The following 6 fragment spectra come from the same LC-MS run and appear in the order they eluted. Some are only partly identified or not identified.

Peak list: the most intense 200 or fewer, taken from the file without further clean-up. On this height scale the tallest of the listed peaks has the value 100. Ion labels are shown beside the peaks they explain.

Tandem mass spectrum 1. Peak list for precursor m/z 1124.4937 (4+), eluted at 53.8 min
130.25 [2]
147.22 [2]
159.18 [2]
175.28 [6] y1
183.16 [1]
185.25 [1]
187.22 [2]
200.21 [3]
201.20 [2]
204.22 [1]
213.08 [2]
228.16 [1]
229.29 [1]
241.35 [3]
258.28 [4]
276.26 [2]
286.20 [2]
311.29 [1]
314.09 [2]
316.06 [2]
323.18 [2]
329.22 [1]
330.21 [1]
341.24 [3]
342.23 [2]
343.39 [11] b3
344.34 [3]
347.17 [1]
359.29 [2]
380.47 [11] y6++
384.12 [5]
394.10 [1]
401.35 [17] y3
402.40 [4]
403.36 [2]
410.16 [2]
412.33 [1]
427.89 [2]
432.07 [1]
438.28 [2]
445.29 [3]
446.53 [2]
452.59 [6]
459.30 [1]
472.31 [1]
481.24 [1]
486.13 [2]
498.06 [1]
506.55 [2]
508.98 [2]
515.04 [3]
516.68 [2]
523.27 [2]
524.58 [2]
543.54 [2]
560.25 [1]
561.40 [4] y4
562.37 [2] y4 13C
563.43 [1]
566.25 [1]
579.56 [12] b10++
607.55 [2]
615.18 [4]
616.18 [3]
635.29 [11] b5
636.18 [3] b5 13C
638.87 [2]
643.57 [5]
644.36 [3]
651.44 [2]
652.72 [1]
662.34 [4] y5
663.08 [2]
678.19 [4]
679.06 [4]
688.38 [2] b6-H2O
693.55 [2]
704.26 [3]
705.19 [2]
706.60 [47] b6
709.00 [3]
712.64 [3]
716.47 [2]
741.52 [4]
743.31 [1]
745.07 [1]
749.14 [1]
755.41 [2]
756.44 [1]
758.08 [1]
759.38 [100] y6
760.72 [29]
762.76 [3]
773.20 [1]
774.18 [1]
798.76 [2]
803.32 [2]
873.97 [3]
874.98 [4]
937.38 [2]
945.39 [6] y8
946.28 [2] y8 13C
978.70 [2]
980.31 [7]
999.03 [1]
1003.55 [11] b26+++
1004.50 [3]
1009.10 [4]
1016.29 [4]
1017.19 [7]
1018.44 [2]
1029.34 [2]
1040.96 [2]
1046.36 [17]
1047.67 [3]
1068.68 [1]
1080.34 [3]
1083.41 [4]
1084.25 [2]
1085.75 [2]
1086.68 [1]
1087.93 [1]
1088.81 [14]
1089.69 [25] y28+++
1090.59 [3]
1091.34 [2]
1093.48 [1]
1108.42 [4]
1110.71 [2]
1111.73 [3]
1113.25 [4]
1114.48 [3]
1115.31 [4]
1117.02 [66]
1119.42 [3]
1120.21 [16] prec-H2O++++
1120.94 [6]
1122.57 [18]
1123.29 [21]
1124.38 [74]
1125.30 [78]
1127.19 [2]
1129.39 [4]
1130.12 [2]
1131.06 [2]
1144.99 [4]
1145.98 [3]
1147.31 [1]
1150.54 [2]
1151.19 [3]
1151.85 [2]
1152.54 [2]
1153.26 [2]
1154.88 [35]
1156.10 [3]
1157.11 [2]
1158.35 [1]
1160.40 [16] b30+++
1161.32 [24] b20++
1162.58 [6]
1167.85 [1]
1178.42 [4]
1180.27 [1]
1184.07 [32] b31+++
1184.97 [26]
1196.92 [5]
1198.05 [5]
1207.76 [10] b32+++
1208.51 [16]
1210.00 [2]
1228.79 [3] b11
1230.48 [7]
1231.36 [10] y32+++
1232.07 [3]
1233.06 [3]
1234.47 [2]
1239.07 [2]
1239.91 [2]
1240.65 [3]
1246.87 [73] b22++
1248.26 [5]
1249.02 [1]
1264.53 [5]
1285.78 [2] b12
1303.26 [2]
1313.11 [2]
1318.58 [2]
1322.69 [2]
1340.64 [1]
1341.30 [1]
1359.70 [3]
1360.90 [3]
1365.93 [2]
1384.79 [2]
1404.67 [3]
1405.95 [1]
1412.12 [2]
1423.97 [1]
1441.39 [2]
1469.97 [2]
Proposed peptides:
1. RADYEAPPQEAGVQC(cam)SC(cam)QHHAVWEEAQETLAADPTC(cam)PER at M+1, 0.60
2. RADYEAPPQEAGVQC(cam)SC(cam)QHHAVWEEAQ(deam)ETLAADPTC(cam)PER, 0.15
3. none of these, 0.25
A deamidated peptide is hard to tell from a heavier isotope of the unmodified one.

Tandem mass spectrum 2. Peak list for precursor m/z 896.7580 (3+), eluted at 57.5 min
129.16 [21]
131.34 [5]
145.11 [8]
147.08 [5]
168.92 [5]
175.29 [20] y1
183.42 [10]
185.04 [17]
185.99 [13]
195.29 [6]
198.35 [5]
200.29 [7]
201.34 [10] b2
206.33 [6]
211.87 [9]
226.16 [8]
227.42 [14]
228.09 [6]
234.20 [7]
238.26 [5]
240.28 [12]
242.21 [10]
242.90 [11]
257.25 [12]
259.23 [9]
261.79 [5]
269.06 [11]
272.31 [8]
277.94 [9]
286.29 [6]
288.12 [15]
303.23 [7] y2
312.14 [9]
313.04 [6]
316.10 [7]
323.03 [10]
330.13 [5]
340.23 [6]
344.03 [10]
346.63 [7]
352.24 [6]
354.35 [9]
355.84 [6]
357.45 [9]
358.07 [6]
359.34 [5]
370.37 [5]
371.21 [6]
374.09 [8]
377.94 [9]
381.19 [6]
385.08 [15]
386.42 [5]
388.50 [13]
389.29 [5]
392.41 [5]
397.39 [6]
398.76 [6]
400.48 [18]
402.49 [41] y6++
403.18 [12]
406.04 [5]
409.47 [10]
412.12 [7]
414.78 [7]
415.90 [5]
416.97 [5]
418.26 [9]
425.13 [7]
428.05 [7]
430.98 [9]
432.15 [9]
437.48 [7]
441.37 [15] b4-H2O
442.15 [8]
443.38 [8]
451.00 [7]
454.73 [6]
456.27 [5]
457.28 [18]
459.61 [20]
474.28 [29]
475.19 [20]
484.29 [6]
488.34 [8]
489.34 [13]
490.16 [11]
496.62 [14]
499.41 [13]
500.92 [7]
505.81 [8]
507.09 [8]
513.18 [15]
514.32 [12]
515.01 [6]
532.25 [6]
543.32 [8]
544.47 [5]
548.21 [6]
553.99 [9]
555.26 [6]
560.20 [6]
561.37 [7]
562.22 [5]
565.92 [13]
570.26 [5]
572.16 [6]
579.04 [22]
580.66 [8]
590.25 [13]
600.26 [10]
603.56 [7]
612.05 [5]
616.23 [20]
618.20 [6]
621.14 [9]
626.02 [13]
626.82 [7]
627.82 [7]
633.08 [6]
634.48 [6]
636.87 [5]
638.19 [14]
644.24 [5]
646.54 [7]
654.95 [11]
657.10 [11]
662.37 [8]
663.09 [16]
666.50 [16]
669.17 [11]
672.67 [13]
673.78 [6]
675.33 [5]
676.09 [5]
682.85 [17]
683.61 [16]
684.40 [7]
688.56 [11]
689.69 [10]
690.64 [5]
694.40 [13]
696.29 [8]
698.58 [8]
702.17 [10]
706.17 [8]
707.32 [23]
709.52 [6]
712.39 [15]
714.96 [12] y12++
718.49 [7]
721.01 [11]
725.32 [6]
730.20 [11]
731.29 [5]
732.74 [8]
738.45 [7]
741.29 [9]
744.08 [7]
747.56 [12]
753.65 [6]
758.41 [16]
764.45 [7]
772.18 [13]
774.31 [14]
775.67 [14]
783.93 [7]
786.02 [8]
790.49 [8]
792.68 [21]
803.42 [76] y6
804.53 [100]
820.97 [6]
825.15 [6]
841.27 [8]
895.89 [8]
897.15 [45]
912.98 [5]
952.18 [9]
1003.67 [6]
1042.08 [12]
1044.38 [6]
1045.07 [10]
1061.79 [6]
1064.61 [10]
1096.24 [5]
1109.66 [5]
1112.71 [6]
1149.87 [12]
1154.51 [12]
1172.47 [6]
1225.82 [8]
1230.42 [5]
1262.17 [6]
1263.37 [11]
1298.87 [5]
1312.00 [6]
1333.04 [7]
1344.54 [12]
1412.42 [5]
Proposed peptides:
1. EAEEELAASGGQSPTGEQIPQFQQR at M+1, 0.65
2. EAEEELAASGGQSPTGEQIPQFQQ(deam)R, 0.15
3. EAEEELAASGGQSPTGEQIPQFQ(deam)QR, 0.05
Protein match: Microtubule-actin cross-linking factor 1, isoforms 6/7 (Macf1, Q69ZZ9); Protein positions: 1502-1526

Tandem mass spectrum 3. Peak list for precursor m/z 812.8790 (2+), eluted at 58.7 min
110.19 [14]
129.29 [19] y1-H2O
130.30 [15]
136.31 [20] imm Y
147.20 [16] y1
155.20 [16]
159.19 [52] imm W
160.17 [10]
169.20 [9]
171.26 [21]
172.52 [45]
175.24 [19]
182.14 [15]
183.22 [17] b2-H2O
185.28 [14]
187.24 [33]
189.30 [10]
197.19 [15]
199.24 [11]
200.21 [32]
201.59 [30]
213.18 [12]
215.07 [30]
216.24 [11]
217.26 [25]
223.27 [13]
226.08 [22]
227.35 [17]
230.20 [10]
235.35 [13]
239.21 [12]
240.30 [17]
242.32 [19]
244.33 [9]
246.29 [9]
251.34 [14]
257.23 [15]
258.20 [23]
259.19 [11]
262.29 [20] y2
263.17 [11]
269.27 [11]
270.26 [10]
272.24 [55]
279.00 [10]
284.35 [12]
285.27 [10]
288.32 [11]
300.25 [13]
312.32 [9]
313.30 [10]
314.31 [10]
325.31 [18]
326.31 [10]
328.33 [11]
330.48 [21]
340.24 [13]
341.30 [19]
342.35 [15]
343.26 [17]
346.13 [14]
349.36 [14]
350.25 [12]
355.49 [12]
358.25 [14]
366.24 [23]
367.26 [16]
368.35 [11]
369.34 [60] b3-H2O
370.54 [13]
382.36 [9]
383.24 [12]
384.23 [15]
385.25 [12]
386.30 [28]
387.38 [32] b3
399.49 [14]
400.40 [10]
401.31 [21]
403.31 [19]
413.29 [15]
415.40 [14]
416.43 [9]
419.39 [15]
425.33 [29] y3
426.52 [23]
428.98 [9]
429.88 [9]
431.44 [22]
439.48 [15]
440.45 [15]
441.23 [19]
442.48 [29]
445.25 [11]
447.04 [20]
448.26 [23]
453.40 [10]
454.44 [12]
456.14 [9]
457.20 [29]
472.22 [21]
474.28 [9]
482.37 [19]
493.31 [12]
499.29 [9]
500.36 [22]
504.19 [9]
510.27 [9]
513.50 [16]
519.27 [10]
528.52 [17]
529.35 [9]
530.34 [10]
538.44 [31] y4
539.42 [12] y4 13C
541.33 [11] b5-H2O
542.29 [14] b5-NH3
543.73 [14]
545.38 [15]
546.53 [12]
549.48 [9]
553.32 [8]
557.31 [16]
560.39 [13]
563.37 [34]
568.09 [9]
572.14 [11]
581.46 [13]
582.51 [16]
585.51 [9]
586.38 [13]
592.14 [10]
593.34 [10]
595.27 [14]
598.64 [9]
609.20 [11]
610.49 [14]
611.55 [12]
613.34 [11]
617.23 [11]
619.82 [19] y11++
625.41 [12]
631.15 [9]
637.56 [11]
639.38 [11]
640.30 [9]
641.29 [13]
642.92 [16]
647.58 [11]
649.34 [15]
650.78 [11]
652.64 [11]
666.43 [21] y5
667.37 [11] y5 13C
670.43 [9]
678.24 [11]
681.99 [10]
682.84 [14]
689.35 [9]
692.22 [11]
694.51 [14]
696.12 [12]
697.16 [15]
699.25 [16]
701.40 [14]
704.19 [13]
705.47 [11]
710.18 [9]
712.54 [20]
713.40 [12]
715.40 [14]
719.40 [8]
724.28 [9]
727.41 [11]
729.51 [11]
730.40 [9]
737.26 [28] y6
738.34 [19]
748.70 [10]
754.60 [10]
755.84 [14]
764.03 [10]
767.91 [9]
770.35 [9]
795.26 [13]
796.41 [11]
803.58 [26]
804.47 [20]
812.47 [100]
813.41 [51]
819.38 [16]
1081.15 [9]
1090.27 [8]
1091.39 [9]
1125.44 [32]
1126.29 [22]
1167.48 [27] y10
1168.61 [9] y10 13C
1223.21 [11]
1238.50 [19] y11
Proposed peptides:
1. Q(deam)AWATDDVAQIYDK, 0.45
2. QAWATDDVAQIYDK at M+1, 0.40
3. none of these, 0.15
Protein match: CCR4-NOT transcription complex subunit 1 (Cnot1, Q6ZQ08); Protein positions: 1600-1613

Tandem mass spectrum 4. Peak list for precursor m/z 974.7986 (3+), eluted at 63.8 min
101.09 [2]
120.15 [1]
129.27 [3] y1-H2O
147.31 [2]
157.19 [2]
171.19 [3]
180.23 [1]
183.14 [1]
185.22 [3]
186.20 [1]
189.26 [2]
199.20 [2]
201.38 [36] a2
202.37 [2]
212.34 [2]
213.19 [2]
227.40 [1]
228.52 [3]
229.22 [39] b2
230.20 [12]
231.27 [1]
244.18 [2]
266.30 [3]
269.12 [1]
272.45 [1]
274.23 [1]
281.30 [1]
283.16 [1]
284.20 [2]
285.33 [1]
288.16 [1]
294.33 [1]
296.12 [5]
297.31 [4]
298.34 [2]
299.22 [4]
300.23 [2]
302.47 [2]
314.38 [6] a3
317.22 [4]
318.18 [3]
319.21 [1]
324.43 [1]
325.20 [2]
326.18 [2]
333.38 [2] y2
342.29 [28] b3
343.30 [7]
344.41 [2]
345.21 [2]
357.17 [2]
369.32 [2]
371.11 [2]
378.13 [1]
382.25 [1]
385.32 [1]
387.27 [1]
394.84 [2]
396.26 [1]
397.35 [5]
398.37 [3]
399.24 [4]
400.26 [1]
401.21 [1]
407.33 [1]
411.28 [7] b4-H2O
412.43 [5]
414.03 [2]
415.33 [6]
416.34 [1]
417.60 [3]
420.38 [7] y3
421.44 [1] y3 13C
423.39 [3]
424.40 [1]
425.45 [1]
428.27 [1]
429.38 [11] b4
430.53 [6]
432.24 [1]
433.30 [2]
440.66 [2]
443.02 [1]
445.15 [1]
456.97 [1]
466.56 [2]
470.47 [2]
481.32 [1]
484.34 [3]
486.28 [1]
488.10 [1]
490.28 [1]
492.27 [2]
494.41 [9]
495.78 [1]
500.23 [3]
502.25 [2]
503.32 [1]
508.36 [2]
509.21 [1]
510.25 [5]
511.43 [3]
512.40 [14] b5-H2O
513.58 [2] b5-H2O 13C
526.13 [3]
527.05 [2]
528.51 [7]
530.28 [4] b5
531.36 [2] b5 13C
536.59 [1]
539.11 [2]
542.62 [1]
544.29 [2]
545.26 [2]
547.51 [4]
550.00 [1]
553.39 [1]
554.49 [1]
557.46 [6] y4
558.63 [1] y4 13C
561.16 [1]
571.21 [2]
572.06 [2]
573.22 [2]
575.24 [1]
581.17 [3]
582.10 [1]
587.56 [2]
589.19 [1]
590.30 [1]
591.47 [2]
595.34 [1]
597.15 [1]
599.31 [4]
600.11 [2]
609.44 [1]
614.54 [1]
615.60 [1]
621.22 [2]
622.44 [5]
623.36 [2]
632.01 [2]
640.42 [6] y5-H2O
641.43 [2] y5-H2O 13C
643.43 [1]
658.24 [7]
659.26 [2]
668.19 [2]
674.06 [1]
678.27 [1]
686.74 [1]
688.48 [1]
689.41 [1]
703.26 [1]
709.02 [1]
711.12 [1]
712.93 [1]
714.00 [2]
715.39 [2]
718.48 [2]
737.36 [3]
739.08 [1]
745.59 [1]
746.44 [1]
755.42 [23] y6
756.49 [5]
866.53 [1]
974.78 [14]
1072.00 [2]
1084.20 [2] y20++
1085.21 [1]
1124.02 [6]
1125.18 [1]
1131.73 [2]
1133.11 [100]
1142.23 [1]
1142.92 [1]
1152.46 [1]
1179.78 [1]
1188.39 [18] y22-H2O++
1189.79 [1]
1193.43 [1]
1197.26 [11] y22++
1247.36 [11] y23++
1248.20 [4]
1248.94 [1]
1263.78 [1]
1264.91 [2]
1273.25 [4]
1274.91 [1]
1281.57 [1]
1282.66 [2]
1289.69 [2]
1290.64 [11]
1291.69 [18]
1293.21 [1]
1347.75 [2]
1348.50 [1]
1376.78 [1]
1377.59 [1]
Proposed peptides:
1. DLLSTQ(deam)PSETLASSDSFASTQPTHSWK, 0.50
2. DLLSTQPSETLASSDSFASTQPTHSWK at M+1, 0.30
3. DLLSTQPSETLASSDSFASTQ(deam)PTHSWK, 0.10
Protein match: Survival of motor neuron-related-splicing factor 30 (Smndc1, Q8BGT7); Protein positions: 48-74

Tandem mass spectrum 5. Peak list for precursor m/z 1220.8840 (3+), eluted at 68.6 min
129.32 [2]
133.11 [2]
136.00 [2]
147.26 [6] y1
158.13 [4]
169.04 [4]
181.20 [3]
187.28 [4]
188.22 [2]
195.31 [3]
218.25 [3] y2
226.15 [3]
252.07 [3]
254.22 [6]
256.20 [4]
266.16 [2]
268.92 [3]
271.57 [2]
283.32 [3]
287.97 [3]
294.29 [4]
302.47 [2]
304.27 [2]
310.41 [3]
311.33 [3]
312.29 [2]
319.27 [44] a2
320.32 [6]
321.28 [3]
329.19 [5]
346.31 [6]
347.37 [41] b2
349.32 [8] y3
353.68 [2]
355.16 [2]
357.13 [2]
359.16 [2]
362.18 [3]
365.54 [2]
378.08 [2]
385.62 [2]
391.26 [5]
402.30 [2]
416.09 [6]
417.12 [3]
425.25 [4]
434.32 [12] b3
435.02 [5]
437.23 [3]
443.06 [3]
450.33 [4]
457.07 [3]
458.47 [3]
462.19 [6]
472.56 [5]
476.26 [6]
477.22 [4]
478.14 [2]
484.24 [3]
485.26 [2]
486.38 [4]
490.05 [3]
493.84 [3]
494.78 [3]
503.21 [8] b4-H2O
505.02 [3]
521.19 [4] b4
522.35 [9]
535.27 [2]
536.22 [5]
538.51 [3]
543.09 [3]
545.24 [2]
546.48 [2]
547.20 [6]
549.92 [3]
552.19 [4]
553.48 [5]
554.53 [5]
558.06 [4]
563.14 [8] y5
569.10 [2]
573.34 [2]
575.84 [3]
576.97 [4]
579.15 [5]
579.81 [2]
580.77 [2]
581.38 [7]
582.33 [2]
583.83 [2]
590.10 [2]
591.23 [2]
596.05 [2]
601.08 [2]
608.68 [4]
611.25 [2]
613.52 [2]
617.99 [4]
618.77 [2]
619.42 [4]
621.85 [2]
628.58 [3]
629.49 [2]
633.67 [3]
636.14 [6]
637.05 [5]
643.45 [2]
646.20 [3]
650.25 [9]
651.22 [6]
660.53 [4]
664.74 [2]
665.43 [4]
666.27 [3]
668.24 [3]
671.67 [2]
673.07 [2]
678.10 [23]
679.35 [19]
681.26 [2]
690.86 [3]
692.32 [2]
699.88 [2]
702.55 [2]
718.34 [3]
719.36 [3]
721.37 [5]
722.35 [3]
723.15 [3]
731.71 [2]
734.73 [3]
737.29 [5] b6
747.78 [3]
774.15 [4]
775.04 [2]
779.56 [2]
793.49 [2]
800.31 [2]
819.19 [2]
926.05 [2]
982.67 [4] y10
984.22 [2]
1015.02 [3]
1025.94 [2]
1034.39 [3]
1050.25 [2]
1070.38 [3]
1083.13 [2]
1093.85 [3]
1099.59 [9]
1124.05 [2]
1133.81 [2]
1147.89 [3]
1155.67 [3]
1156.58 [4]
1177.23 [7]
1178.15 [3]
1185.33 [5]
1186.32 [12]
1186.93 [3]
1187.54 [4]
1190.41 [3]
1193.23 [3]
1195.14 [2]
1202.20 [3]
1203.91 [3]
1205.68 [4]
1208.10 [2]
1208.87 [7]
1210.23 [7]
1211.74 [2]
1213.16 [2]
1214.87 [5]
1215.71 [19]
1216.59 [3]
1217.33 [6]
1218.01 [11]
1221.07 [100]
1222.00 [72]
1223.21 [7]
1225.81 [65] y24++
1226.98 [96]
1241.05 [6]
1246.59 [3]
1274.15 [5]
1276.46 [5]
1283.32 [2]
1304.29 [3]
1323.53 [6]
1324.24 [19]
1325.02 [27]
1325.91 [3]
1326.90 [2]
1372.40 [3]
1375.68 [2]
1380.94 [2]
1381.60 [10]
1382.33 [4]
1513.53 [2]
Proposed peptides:
1. C(cam)WSSDTYNPVPGVMHGVPSSNNYQGGFGTTLMAK at M+1, 0.25
2. C(cam)WSSDTYNPVPGVMHGVPSSNNYQ(deam)GGFGTTLMAK, 0.20
3. C(cam)WSSDTYNPVPGVMHGVPSSN(deam)NYQGGFGTTLMAK, 0.20
4. C(cam)WSSDTYNPVPGVMHGVPSSNN(deam)YQGGFGTTLMAK, 0.20
5. none of these, 0.15
Protein match: 3-hydroxyisobutyrate dehydrogenase, mitochondrial (Hibadh, Q99L13); Protein positions: 250-283

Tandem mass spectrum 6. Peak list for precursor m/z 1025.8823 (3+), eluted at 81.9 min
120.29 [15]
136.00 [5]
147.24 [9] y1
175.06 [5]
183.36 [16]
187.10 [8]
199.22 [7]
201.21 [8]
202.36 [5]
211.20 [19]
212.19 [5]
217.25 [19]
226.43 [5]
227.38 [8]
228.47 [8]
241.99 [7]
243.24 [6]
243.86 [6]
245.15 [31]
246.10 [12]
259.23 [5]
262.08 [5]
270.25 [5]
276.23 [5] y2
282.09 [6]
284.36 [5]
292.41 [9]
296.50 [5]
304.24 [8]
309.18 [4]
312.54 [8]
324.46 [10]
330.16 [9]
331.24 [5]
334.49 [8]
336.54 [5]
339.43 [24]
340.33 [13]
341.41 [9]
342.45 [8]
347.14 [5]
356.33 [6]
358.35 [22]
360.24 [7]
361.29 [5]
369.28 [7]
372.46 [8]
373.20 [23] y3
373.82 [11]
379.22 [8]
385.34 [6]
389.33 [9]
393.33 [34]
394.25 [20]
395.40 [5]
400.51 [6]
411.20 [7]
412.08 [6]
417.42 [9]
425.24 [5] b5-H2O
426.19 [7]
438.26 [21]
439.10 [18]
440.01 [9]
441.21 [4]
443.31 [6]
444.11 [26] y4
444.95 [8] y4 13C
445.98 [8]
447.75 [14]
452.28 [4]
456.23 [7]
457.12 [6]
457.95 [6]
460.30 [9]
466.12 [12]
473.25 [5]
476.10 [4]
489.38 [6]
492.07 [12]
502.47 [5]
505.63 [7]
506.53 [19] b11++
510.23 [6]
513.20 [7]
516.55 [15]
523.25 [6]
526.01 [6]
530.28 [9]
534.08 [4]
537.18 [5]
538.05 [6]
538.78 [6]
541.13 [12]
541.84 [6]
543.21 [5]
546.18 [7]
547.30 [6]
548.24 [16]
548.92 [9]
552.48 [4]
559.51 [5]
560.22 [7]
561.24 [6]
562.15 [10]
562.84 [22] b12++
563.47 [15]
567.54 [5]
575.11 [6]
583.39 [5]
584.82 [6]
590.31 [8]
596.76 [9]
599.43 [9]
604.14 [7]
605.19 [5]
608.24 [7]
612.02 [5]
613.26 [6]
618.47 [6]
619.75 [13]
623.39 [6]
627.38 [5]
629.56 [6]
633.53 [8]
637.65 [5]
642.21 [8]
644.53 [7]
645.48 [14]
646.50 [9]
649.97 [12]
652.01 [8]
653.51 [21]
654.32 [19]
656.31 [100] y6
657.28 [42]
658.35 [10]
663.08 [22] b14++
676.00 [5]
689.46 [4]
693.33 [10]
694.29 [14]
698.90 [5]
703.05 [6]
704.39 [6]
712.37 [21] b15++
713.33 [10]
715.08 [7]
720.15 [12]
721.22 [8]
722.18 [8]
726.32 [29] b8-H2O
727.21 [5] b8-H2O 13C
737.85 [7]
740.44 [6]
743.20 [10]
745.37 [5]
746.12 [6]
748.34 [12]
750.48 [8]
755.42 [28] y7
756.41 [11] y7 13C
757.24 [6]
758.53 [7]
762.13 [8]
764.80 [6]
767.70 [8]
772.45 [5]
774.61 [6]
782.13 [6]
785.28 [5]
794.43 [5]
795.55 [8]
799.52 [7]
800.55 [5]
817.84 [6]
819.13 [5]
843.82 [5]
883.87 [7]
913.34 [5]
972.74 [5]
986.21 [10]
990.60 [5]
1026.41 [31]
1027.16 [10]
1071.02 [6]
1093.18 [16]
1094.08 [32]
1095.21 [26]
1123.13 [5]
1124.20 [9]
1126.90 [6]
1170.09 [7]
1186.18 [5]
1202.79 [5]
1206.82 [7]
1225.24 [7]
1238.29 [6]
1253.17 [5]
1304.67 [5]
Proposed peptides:
1. KGGQ(deam)AVDSGIPLLSVSDPFIPLQVPDAPEK, 0.70
2. none of these, 0.30

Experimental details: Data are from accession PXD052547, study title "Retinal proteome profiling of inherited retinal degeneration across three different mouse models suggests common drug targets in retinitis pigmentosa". Sample: Mus musculus. The sample was digested using trypsin. MS2 spectra: HCD, acquired on Orbitrap Fusion Lumos. MS2 resolution: low (0.5 m/z tolerance).